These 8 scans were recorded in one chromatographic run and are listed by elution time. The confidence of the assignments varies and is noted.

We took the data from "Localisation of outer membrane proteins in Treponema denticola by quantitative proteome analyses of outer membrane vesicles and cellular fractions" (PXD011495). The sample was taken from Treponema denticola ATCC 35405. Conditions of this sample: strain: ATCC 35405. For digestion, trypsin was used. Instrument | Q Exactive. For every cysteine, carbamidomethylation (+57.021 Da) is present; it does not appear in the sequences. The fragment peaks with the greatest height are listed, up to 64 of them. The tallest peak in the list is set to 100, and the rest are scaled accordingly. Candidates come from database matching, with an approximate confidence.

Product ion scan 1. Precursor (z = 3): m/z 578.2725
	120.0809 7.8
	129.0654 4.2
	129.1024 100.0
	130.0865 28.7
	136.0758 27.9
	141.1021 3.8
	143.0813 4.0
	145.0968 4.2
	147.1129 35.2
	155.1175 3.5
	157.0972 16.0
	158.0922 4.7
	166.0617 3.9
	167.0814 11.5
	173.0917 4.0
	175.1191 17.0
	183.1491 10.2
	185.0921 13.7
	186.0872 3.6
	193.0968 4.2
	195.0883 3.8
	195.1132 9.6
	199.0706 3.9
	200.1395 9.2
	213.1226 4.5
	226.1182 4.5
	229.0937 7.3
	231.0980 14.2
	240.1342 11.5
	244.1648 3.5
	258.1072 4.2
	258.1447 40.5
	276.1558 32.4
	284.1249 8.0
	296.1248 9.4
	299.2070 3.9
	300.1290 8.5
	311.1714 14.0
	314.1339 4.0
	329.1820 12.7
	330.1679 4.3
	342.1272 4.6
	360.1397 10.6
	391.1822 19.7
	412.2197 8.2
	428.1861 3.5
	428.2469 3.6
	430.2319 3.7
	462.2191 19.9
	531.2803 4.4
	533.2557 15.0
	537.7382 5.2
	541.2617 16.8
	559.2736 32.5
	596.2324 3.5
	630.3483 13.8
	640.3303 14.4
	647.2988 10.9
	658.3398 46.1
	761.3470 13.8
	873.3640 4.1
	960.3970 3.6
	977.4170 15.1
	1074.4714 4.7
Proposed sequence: KAETEVPSENNAADEK at M+1 (confidence 0.99)
Precursor neutral mass: 1731.796 Da (M+1 peak)
Assignments:
	120.0809 7.8 ?
	129.0654 4.2 ?
	129.1024 100.0 y1-H2O
	130.0865 28.7 y1-NH3
	136.0758 27.9 ?
	141.1021 3.8 ?
	143.0813 4.0 internal-AA
	145.0968 4.2 ?
	147.1129 35.2 y1
	155.1175 3.5 ?
	157.0972 16.0 internal-PS-CO
	158.0922 4.7 internal-NA-CO
	166.0617 3.9 ?
	167.0814 11.5 internal-PS-H2O
	173.0917 4.0 ?
	175.1191 17.0 ?
	183.1491 10.2 ?
	185.0921 13.7 internal-PS
	186.0872 3.6 internal-NA
	193.0968 4.2 ?
	195.0883 3.8 ?
	195.1132 9.6 ?
	199.0706 3.9 ?
	200.1395 9.2 b2
	213.1226 4.5 ?
	226.1182 4.5 ?
	229.0937 7.3 internal-NN
	231.0980 14.2 internal-ET
	240.1342 11.5 ?
	244.1648 3.5 ?
	258.1072 4.2 internal-AAD
	258.1447 40.5 y2-H2O
	276.1558 32.4 y2
	284.1249 8.0 ?
	296.1248 9.4 internal-PSE-H2O
	299.2070 3.9 ?
	300.1290 8.5 internal-NNA
	311.1714 14.0 b3-H2O
	314.1339 4.0 internal-PSE
	329.1820 12.7 b3
	330.1679 4.3 internal-TEV
	342.1272 4.6 internal-ETE-H2O
	360.1397 10.6 internal-ETE
	391.1822 19.7 y3
	412.2197 8.2 b4-H2O
	428.1861 3.5 ?
	428.2469 3.6 ?
	430.2319 3.7 b4
	462.2191 19.9 y4
	531.2803 4.4 a5
	533.2557 15.0 y5
	537.7382 5.2 y10^2
	541.2617 16.8 b5-H2O
	559.2736 32.5 b5
	596.2324 3.5 ?
	630.3483 13.8 a6
	640.3303 14.4 b6-H2O
	647.2988 10.9 y6
	658.3398 46.1 b6
	761.3470 13.8 y7
	873.3640 4.1 y8-NH3
	960.3970 3.6 y9-NH3
	977.4170 15.1 y9
	1074.4714 4.7 y10

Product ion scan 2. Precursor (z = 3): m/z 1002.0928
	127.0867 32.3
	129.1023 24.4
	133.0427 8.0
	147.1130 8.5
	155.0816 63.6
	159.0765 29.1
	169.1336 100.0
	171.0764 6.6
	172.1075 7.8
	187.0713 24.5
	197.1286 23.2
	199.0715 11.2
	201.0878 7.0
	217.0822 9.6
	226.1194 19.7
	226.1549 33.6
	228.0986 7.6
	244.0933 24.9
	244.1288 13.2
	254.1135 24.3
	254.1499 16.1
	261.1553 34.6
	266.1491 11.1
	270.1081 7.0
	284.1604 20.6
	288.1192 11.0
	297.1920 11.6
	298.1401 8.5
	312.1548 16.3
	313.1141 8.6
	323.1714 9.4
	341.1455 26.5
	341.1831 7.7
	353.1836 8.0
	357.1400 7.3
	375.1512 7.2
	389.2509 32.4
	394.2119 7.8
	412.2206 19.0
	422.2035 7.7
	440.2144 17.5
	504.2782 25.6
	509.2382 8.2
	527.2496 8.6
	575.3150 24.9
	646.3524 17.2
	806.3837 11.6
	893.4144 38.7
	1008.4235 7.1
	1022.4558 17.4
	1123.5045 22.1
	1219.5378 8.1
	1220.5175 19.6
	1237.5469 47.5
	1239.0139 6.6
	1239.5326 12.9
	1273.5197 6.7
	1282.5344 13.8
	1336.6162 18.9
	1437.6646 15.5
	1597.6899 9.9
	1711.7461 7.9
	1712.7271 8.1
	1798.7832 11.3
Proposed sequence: DAGPVSSSSAESESN[+0.9840]CTVNTESCAADKNK at M+1 (confidence 0.55); else DAGPVSSSSAESESNCTVNTESCAADKNK at M+2 (confidence 0.35)
Deamidation and a 13C precursor both add about 1 Da.
Precursor neutral mass: 3003.257 Da (M+1 peak)
Assignments (first sequence):
	127.0867 32.3 internal-GP-CO
	129.1023 24.4 y1-H2O
	133.0427 8.0 Imm-C(cam)
	147.1130 8.5 y1
	155.0816 63.6 internal-GP
	159.0765 29.1 a2
	169.1336 100.0 internal-PV-CO
	171.0764 6.6 ?
	172.1075 7.8 ?
	187.0713 24.5 b2
	197.1286 23.2 internal-PV
	199.0715 11.2 internal-ES-H2O
	201.0878 7.0 internal-AE
	217.0822 9.6 internal-ES
	226.1194 19.7 internal-AGP
	226.1549 33.6 ?
	228.0986 7.6 ?
	244.0933 24.9 b3
	244.1288 13.2 y2-NH3
	254.1135 24.3 ?
	254.1499 16.1 internal-GPV
	261.1553 34.6 y2
	266.1491 11.1 internal-PVS-H2O
	270.1081 7.0 internal-SAE-H2O
	284.1604 20.6 internal-PVS
	288.1192 11.0 internal-SAE
	297.1920 11.6 ?
	298.1401 8.5 ?
	312.1548 16.3 ?
	313.1141 8.6 ?
	323.1714 9.4 ?
	341.1455 26.5 b4
	341.1831 7.7 internal-GPVS
	353.1836 8.0 ?
	357.1400 7.3 ?
	375.1512 7.2 internal-SSAE
	389.2509 32.4 y3
	394.2119 7.8 ?
	412.2206 19.0 a5
	422.2035 7.7 b5-H2O
	440.2144 17.5 b5
	504.2782 25.6 y4
	509.2382 8.2 b6-H2O
	527.2496 8.6 b6
	575.3150 24.9 y5
	646.3524 17.2 y6
	806.3837 11.6 y7
	893.4144 38.7 y8
	1008.4235 7.1 y18^2
	1022.4558 17.4 y9
	1123.5045 22.1 y10
	1219.5378 8.1 y11-H2O
	1220.5175 19.6 y11-NH3
	1237.5469 47.5 y11
	1239.0139 6.6 y23^2
	1239.5326 12.9 ?
	1273.5197 6.7 b14-H2O
	1282.5344 13.8 ?
	1336.6162 18.9 y12
	1437.6646 15.5 y13
	1597.6899 9.9 y14
	1711.7461 7.9 ?
	1712.7271 8.1 y15
	1798.7832 11.3 ?

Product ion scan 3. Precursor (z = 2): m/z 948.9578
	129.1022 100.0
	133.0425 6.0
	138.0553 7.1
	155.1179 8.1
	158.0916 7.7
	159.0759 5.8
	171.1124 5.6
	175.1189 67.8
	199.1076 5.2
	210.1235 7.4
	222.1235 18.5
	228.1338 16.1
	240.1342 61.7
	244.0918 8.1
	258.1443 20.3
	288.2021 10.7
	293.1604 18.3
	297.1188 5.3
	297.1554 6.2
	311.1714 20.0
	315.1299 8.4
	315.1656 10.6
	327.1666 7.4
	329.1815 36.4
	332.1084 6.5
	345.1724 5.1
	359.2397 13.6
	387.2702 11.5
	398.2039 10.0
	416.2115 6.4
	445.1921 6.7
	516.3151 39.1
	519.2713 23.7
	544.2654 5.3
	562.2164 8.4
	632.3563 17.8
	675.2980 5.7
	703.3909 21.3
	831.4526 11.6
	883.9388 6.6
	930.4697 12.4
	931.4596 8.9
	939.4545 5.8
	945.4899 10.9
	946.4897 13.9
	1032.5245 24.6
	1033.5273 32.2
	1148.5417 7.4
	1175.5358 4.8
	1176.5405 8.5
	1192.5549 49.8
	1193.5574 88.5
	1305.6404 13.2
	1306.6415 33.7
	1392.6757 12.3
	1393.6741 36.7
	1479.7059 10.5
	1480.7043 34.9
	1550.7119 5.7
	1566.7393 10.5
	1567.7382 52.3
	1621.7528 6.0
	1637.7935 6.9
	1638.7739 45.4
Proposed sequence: EKASSSICSNQALCALR at M+2 (confidence 0.90)
Precursor neutral mass: 1895.901 Da (M+2 peak)
Assignments:
	129.1022 100.0 ?
	133.0425 6.0 Imm-C(cam)
	138.0553 7.1 ?
	155.1179 8.1 ?
	158.0916 7.7 y1-NH3
	159.0759 5.8 ?
	171.1124 5.6 ?
	175.1189 67.8 y1
	199.1076 5.2 ?
	210.1235 7.4 ?
	222.1235 18.5 ?
	228.1338 16.1 ?
	240.1342 61.7 b2-H2O
	244.0918 8.1 ?
	258.1443 20.3 b2
	288.2021 10.7 y2
	293.1604 18.3 ?
	297.1188 5.3 ?
	297.1554 6.2 ?
	311.1714 20.0 b3-H2O
	315.1299 8.4 ?
	315.1656 10.6 ?
	327.1666 7.4 ?
	329.1815 36.4 b3
	332.1084 6.5 ?
	345.1724 5.1 ?
	359.2397 13.6 y3
	387.2702 11.5 ?
	398.2039 10.0 b4-H2O
	416.2115 6.4 b4
	445.1921 6.7 ?
	516.3151 39.1 ?
	519.2713 23.7 y4
	544.2654 5.3 ?
	562.2164 8.4 ?
	632.3563 17.8 y5
	675.2980 5.7 ?
	703.3909 21.3 y6
	831.4526 11.6 y7
	883.9388 6.6 ?
	930.4697 12.4 ?
	931.4596 8.9 ?
	939.4545 5.8 precursor-NH3^2
	945.4899 10.9 y8
	946.4897 13.9 y8 iso1
	1032.5245 24.6 y9
	1033.5273 32.2 y9 iso1
	1148.5417 7.4 ?
	1175.5358 4.8 y10-NH3
	1176.5405 8.5 y10-NH3 iso1
	1192.5549 49.8 y10
	1193.5574 88.5 y10 iso1
	1305.6404 13.2 y11
	1306.6415 33.7 y11 iso1
	1392.6757 12.3 y12
	1393.6741 36.7 y12 iso1
	1479.7059 10.5 y13
	1480.7043 34.9 y13 iso1
	1550.7119 5.7 ?
	1566.7393 10.5 y14
	1567.7382 52.3 y14 iso1
	1621.7528 6.0 ?
	1637.7935 6.9 ?
	1638.7739 45.4 ?

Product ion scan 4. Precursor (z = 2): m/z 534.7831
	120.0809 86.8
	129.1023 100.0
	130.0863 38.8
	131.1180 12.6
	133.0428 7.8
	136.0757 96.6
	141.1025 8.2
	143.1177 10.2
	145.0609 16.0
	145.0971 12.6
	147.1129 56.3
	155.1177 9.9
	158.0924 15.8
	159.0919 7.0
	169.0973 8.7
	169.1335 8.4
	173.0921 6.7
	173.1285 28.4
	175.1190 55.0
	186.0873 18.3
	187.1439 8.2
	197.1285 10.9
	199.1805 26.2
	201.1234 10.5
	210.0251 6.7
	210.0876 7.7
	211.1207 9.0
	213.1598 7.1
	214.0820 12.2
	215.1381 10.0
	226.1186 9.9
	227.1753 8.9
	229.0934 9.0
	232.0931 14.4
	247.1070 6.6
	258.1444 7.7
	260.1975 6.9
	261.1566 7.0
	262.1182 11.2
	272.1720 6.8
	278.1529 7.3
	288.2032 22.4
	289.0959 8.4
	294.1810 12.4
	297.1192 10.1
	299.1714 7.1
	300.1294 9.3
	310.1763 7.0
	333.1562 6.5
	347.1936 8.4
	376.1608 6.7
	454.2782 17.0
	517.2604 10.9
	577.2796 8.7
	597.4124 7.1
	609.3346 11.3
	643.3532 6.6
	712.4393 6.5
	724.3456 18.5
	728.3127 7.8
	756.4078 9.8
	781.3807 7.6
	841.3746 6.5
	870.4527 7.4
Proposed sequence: none found
Precursor neutral mass: 1067.552 Da

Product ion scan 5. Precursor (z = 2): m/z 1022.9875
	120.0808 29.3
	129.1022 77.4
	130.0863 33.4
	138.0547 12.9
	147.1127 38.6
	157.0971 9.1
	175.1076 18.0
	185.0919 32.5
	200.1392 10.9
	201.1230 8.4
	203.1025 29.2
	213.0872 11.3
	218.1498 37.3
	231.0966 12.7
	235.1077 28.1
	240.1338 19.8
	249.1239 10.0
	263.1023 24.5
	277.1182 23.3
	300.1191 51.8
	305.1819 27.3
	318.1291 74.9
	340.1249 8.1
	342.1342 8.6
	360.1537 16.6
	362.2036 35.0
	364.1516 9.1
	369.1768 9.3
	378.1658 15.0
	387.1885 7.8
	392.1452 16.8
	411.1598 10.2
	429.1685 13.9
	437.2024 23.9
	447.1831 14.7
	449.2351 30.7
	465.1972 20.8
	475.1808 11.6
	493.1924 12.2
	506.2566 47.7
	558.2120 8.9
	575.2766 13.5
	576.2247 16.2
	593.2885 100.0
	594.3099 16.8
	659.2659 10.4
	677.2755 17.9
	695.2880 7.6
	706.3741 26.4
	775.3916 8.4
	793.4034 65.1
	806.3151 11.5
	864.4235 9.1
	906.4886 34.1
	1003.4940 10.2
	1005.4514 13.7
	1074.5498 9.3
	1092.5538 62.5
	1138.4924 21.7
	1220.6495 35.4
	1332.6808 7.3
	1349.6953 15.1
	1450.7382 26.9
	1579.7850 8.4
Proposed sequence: TTDFETEKADISISGSGSAK at M+1 (confidence 0.99)
Precursor neutral mass: 2043.960 Da (M+1 peak)
Assignments:
	120.0808 29.3 Imm-F
	129.1022 77.4 y1-H2O
	130.0863 33.4 y1-NH3
	138.0547 12.9 ?
	147.1127 38.6 y1
	157.0971 9.1 ?
	175.1076 18.0 a2
	185.0919 32.5 b2-H2O
	200.1392 10.9 y2-H2O
	201.1230 8.4 y2-NH3
	203.1025 29.2 b2
	213.0872 11.3 internal-ET-H2O
	218.1498 37.3 y2
	231.0966 12.7 internal-ET
	235.1077 28.1 internal-DF-CO
	240.1338 19.8 ?
	249.1239 10.0 internal-FE-CO
	263.1023 24.5 internal-DF
	277.1182 23.3 internal-FE
	300.1191 51.8 b3-H2O
	305.1819 27.3 y3
	318.1291 74.9 b3
	340.1249 8.1 ?
	342.1342 8.6 ?
	360.1537 16.6 internal-FET-H2O
	362.2036 35.0 y4
	364.1516 9.1 internal-TDF
	369.1768 9.3 ?
	378.1658 15.0 internal-FET
	387.1885 7.8 internal-ADIS
	392.1452 16.8 internal-DFE
	411.1598 10.2 ?
	429.1685 13.9 ?
	437.2024 23.9 a4
	447.1831 14.7 b4-H2O
	449.2351 30.7 y5
	465.1972 20.8 b4
	475.1808 11.6 ?
	493.1924 12.2 internal-TDFE
	506.2566 47.7 y6
	558.2120 8.9 ?
	575.2766 13.5 y7-H2O
	576.2247 16.2 b5-H2O
	593.2885 100.0 y7
	594.3099 16.8 ?
	659.2659 10.4 ?
	677.2755 17.9 b6-H2O
	695.2880 7.6 b6
	706.3741 26.4 y8
	775.3916 8.4 y9-H2O
	793.4034 65.1 y9
	806.3151 11.5 b7-H2O
	864.4235 9.1 ?
	906.4886 34.1 y10
	1003.4940 10.2 ?
	1005.4514 13.7 b9-H2O
	1074.5498 9.3 y12-H2O
	1092.5538 62.5 y12
	1138.4924 21.7 b10
	1220.6495 35.4 y13
	1332.6808 7.3 ?
	1349.6953 15.1 y14
	1450.7382 26.9 y15
	1579.7850 8.4 y16

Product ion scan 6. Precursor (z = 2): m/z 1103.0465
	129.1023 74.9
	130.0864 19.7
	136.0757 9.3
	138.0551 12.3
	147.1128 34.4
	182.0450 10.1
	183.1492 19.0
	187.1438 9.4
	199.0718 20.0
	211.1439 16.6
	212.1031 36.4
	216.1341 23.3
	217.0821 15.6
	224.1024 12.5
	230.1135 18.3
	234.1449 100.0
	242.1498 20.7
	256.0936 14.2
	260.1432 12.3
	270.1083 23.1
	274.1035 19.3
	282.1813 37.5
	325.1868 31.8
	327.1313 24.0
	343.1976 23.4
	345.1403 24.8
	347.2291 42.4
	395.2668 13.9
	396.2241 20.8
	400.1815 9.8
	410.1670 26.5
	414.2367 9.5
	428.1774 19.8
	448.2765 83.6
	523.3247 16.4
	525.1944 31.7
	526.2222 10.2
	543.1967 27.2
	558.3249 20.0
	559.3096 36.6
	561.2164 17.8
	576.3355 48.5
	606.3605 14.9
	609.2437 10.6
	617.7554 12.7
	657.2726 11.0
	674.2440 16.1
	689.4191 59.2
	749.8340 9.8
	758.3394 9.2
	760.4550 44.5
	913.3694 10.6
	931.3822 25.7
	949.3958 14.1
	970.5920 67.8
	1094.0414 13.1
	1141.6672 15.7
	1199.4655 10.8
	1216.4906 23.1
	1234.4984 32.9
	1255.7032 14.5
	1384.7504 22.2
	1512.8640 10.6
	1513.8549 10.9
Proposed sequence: ESAGTDMKENGNPLALQTLSK at M+1 (confidence 0.99)
Precursor neutral mass: 2204.078 Da (M+1 peak)
Assignments:
	129.1023 74.9 y1-H2O
	130.0864 19.7 y1-NH3
	136.0757 9.3 ?
	138.0551 12.3 ?
	147.1128 34.4 y1
	182.0450 10.1 ?
	183.1492 19.0 internal-PL-CO
	187.1438 9.4 ?
	199.0718 20.0 b2-H2O
	211.1439 16.6 internal-PL
	212.1031 36.4 internal-NP
	216.1341 23.3 y2-H2O
	217.0821 15.6 b2
	224.1024 12.5 ?
	230.1135 18.3 internal-QT
	234.1449 100.0 y2
	242.1498 20.7 internal-LQ
	256.0936 14.2 internal-GTD-H2O
	260.1432 12.3 internal-MK
	270.1083 23.1 b3-H2O
	274.1035 19.3 internal-GTD
	282.1813 37.5 internal-PLA
	325.1868 31.8 internal-NPL
	327.1313 24.0 b4-H2O
	343.1976 23.4 internal-LQT
	345.1403 24.8 b4
	347.2291 42.4 y3
	395.2668 13.9 internal-PLAL
	396.2241 20.8 internal-NPLA
	400.1815 9.8 ?
	410.1670 26.5 ?
	414.2367 9.5 internal-ALQT
	428.1774 19.8 b5-H2O
	448.2765 83.6 y4
	523.3247 16.4 internal-PLALQ
	525.1944 31.7 ?
	526.2222 10.2 ?
	543.1967 27.2 ?
	558.3249 20.0 y5-H2O
	559.3096 36.6 y5-NH3
	561.2164 17.8 b6
	576.3355 48.5 y5
	606.3605 14.9 ?
	609.2437 10.6 b12-NH3^2
	617.7554 12.7 b12^2
	657.2726 11.0 b13-H2O^2
	674.2440 16.1 b7-H2O
	689.4191 59.2 y6
	749.8340 9.8 b15-NH3^2
	758.3394 9.2 b15^2
	760.4550 44.5 y7
	913.3694 10.6 ?
	931.3822 25.7 b9-H2O
	949.3958 14.1 b9
	970.5920 67.8 y9
	1094.0414 13.1 precursor-NH3^2
	1141.6672 15.7 y11
	1199.4655 10.8 ?
	1216.4906 23.1 b12-H2O
	1234.4984 32.9 b12
	1255.7032 14.5 y12
	1384.7504 22.2 y13
	1512.8640 10.6 ?
	1513.8549 10.9 ?

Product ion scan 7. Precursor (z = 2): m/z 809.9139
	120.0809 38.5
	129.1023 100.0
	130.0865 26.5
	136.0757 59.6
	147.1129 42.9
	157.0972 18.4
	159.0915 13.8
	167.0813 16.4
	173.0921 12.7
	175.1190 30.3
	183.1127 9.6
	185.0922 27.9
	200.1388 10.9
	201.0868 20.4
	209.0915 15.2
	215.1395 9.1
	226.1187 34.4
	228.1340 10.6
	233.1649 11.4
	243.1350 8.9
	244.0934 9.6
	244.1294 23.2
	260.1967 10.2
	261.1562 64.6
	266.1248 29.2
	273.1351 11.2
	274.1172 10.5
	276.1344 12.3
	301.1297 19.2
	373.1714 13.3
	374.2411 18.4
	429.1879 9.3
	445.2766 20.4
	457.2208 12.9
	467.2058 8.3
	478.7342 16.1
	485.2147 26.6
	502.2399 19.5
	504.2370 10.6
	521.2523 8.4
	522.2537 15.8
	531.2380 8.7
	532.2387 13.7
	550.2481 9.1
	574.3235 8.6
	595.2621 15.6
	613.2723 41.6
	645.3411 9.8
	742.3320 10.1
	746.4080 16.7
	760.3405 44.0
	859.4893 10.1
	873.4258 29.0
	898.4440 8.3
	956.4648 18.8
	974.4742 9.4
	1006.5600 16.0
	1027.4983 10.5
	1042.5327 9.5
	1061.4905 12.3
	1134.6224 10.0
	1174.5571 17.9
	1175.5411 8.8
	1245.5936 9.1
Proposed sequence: [+42.0106]-AAYHQFITAEALNK (confidence 0.85)
Precursor neutral mass: 1617.813 Da
Assignments:
	120.0809 38.5 Imm-F
	129.1023 100.0 y1-H2O
	130.0865 26.5 y1-NH3
	136.0757 59.6 Imm-Y
	147.1129 42.9 y1
	157.0972 18.4 a2
	159.0915 13.8 ?
	167.0813 16.4 b2-H2O
	173.0921 12.7 internal-TA
	175.1190 30.3 ?
	183.1127 9.6 ?
	185.0922 27.9 b2
	200.1388 10.9 internal-LN-CO
	201.0868 20.4 internal-AE
	209.0915 15.2 ?
	215.1395 9.1 internal-IT
	226.1187 34.4 ?
	228.1340 10.6 internal-LN
	233.1649 11.4 ?
	243.1350 8.9 ?
	244.0934 9.6 ?
	244.1294 23.2 y2-NH3
	260.1967 10.2 ?
	261.1562 64.6 y2
	266.1248 29.2 internal-HQ
	273.1351 11.2 internal-YH-CO
	274.1172 10.5 ?
	276.1344 12.3 internal-QF
	301.1297 19.2 internal-YH
	373.1714 13.3 internal-TAEA
	374.2411 18.4 y3
	429.1879 9.3 internal-YHQ
	445.2766 20.4 y4
	457.2208 12.9 a4
	467.2058 8.3 b4-H2O
	478.7342 16.1 b8-H2O^2
	485.2147 26.6 b4
	502.2399 19.5 ?
	504.2370 10.6 ?
	521.2523 8.4 ?
	522.2537 15.8 ?
	531.2380 8.7 ?
	532.2387 13.7 ?
	550.2481 9.1 ?
	574.3235 8.6 y5
	595.2621 15.6 b5-H2O
	613.2723 41.6 b5
	645.3411 9.8 ?
	742.3320 10.1 b6-H2O
	746.4080 16.7 y7
	760.3405 44.0 b6
	859.4893 10.1 y8
	873.4258 29.0 b7
	898.4440 8.3 ?
	956.4648 18.8 b8-H2O
	974.4742 9.4 b8
	1006.5600 16.0 y9
	1027.4983 10.5 b9-H2O
	1042.5327 9.5 ?
	1061.4905 12.3 ?
	1134.6224 10.0 y10
	1174.5571 17.9 b10
	1175.5411 8.8 ?
	1245.5936 9.1 b11

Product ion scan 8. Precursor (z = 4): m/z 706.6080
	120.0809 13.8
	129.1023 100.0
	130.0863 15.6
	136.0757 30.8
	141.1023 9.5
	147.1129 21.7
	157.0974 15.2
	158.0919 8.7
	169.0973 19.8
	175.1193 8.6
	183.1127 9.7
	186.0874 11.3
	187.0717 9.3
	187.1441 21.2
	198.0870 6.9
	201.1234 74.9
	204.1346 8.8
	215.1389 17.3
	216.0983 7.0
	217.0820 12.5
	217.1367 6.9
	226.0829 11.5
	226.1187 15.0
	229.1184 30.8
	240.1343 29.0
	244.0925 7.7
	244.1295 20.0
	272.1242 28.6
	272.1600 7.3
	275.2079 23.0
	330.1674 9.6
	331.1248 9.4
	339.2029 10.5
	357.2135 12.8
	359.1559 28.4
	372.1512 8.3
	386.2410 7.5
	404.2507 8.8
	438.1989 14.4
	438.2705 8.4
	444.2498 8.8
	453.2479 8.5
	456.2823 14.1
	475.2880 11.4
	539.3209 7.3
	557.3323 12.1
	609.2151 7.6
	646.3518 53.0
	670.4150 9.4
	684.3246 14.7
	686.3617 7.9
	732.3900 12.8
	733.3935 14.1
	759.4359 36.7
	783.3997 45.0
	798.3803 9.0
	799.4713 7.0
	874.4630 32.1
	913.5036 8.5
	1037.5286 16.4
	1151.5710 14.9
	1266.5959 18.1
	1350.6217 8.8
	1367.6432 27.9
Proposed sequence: IDKVTIENASGVDITDNYDIGNAEKK at M+1 (confidence 0.99)
Precursor neutral mass: 2822.403 Da (M+1 peak)
Assignments:
	120.0809 13.8 ?
	129.1023 100.0 y1-H2O
	130.0863 15.6 y1-NH3
	136.0757 30.8 Imm-Y
	141.1023 9.5 ?
	147.1129 21.7 y1
	157.0974 15.2 internal-GV
	158.0919 8.7 internal-NA-CO
	169.0973 19.8 ?
	175.1193 8.6 ?
	183.1127 9.7 ?
	186.0874 11.3 internal-NA
	187.0717 9.3 ?
	187.1441 21.2 internal-TI-CO
	198.0870 6.9 internal-ASG-H2O
	201.1234 74.9 a2
	204.1346 8.8 ?
	215.1389 17.3 internal-TI
	216.0983 7.0 internal-ASG
	217.0820 12.5 internal-TD
	217.1367 6.9 ?
	226.0829 11.5 internal-EN-H2O
	226.1187 15.0 ?
	229.1184 30.8 b2
	240.1343 29.0 ?
	244.0925 7.7 internal-EN
	244.1295 20.0 internal-DK
	272.1242 28.6 internal-GVD
	272.1600 7.3 ?
	275.2079 23.0 y2
	330.1674 9.6 internal-DIT
	331.1248 9.4 internal-TDN
	339.2029 10.5 b3-H2O
	357.2135 12.8 b3
	359.1559 28.4 internal-SGVD
	372.1512 8.3 internal-GNAE
	386.2410 7.5 y3-H2O
	404.2507 8.8 y3
	438.1989 14.4 ?
	438.2705 8.4 b4-H2O
	444.2498 8.8 ?
	453.2479 8.5 ?
	456.2823 14.1 b4
	475.2880 11.4 y4
	539.3209 7.3 b5-H2O
	557.3323 12.1 b5
	609.2151 7.6 ?
	646.3518 53.0 y6
	670.4150 9.4 b6
	684.3246 14.7 y12^2
	686.3617 7.9 ?
	732.3900 12.8 ?
	733.3935 14.1 ?
	759.4359 36.7 y7
	783.3997 45.0 ?
	798.3803 9.0 y14^2
	799.4713 7.0 ?
	874.4630 32.1 y8
	913.5036 8.5 b8
	1037.5286 16.4 y9
	1151.5710 14.9 y10
	1266.5959 18.1 y11
	1350.6217 8.8 y12-NH3
	1367.6432 27.9 y12